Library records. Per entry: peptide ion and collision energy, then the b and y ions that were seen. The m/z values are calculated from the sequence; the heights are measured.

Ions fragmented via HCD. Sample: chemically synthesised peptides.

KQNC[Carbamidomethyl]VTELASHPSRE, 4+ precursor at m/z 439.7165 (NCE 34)
148.060 13 y1
244.627 7 y4(2+)
257.161 4 b2
266.121 8 b4(2+)
304.162 3 y2
313.156 20 y5(2+)
356.672 16 y6(2+)
366.179 10 b6(2+)
371.204 14 b3
391.194 8 y3
392.191 31 y7(2+)
448.733 41 y8(2+)
488.246 100 y4
513.254 19 y9(2+)
531.234 37 b4
543.255 1 y14(3+)
563.778 33 y10(2+)
625.305 17 y5
630.303 7 b5
712.337 26 y6
731.350 1 b6
783.374 21 y7
860.393 1 b7
896.458 10 y8

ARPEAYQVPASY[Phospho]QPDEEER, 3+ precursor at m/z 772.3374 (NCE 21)
304.162 1 y2
387.667 3 y6(2+)
408.704 12 b7(2+)
451.696 1 y7(2+)
458.238 22 b8(2+)
506.764 3 b9(2+)
525.278 1 b5
542.283 3 b10(2+)
585.799 2 b11(2+)
616.727 7 y9(2+)
688.341 2 b6
700.772 100 y11(2+)
707.314 3 b12(2+)
750.306 7 y12(2+)
771.343 12 b13(2+)
774.326 19 y6
816.400 14 b7
902.385 4 y7
915.468 47 b8
1044.433 2 y17(2+)
1083.558 5 b10
1145.415 2 y8
1232.447 4 y9
1303.484 2 y10
1400.537 18 y11

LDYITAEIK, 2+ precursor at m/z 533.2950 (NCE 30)
147.113 7 y1
229.118 56 b2
260.197 2 y2
392.182 18 b3
419.239 5 y7(2+)
674.408 50 y6
677.350 3 b6
806.393 1 b7
837.472 100 y7
952.499 67 y8

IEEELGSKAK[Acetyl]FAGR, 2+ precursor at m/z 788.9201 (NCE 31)
175.119 4 y1
232.140 5 y2
243.134 32 b2
303.178 8 y3
372.177 22 b3
410.245 1 y7(2+)
450.246 15 y4
453.761 3 y8(2+)
482.272 11 y9(2+)
501.219 24 b4
538.814 21 y10(2+)
603.336 17 y11(2+)
614.303 3 b5
620.352 16 y5
667.857 45 y12(2+)
691.389 35 y6
732.378 31 y13(2+)
819.484 20 y7
886.452 1 b8
906.516 25 y8
957.489 4 b9
963.537 100 y9
1076.621 34 y10
1127.594 4 b10
1205.664 15 y11
1334.706 19 y12
1463.749 2 y13

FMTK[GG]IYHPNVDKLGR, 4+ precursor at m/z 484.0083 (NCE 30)
173.116 3 y3(2+)
175.119 13 y1
232.140 15 y2
237.163 4 y4(2+)
279.116 12 b2
294.677 1 y5(2+)
300.175 3 y8(3+)
345.224 24 y3
380.164 3 b3
400.216 2 y10(3+)
401.233 5 y7(2+)
449.759 100 y8(2+)
473.319 18 y4
518.288 26 y9(2+)
518.623 16 y12(3+)
552.306 78 y13(3+)
588.346 19 y5
595.986 22 y14(3+)
599.820 31 y10(2+)
623.805 3 b9(2+)
656.362 66 y11(2+)
687.415 12 y6
777.431 25 y12(2+)
801.458 9 y7
827.955 13 y13(2+)
898.510 43 y8
1035.569 3 y9

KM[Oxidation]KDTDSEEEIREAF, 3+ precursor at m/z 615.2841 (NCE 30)
166.086 67 y1
237.123 12 y2
276.138 10 b2
310.657 3 b5(2+)
366.166 5 y3
368.171 25 b6(2+)
411.687 11 b7(2+)
476.208 27 b8(2+)
519.260 7 b4
522.267 49 y4
540.729 25 b9(2+)
555.259 4 y9(2+)
605.251 24 b10(2+)
620.307 8 b5
635.351 72 y5
735.334 21 b6
739.843 8 b12(2+)
764.394 93 y6
804.365 23 b13(2+)
822.366 8 b7
839.883 37 b14(2+)
858.375 8 y14(2+)
893.436 100 y7
951.409 8 b8
1022.479 23 y8
1080.451 4 b9
1109.511 20 y9
1209.494 3 b10

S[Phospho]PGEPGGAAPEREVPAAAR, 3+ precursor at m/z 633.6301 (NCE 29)
175.119 1 y1
243.145 1 y5(2+)
265.058 3 b2
322.080 2 b3
451.122 3 b4
485.283 4 y5
548.299 4 y10(2+)
583.817 4 y11(2+)
619.336 2 y12(2+)
647.847 3 y13(2+)
676.357 7 y14(2+)
724.884 100 y15(2+)
789.405 26 y16(2+)
817.916 6 y17(2+)

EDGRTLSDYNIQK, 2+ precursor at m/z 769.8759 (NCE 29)
147.113 22 y1
275.171 34 y2
388.255 12 y3
458.199 3 b4
502.298 6 y4
519.230 3 b9(2+)
576.252 22 b10(2+)
632.794 12 b11(2+)
647.841 100 y11(2+)
665.362 25 y5
672.331 6 b6
696.823 3 b12(2+)
705.355 9 y12(2+)
759.363 3 b7
867.421 6 y7
874.390 38 b8
1037.453 16 b9
1151.496 47 b10
1264.580 34 b11
1392.639 16 b12

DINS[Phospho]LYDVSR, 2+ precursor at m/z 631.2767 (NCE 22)
175.119 19 y1
229.118 32 b2
262.151 47 y2
361.219 18 y3
476.246 45 y4
517.221 65 y8(2+)
639.310 100 y5
919.392 20 y7
1033.435 55 y8

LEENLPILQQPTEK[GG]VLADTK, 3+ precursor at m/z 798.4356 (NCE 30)
147.113 3 y1
243.134 31 b2
248.160 17 y2
363.187 8 y3
372.177 8 b3
434.225 10 y4
486.219 19 b4
547.309 9 y5
599.304 21 b5
608.333 13 y10(2+)
646.377 6 y6
672.362 2 y11(2+)
696.356 2 b6
736.391 3 y12(2+)
792.933 12 y13(2+)
809.440 5 b7
849.475 3 y14(2+)
888.515 5 y7
898.002 100 y15(2+)
922.524 2 b8
954.544 10 y16(2+)
1011.565 3 y17(2+)
1017.557 3 y8
1050.583 2 b9
1076.086 5 y18(2+)
1118.605 2 y9
1215.658 40 y10
1343.717 8 y11
1471.775 4 y12
1584.859 2 y13

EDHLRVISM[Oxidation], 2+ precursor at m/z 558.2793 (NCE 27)
166.053 50 y1
253.085 100 y2
326.164 2 b5(2+)
366.169 9 y3
375.698 9 b6(2+)
382.136 24 b3
432.240 17 b7(2+)
436.245 80 y7(2+)
465.238 2 y4
475.756 17 b8(2+)
493.758 24 y8(2+)
495.220 7 b4
621.339 39 y5
651.321 9 b5
734.423 39 y6
750.389 20 b6
863.473 61 b7
871.482 9 y7
950.505 22 b8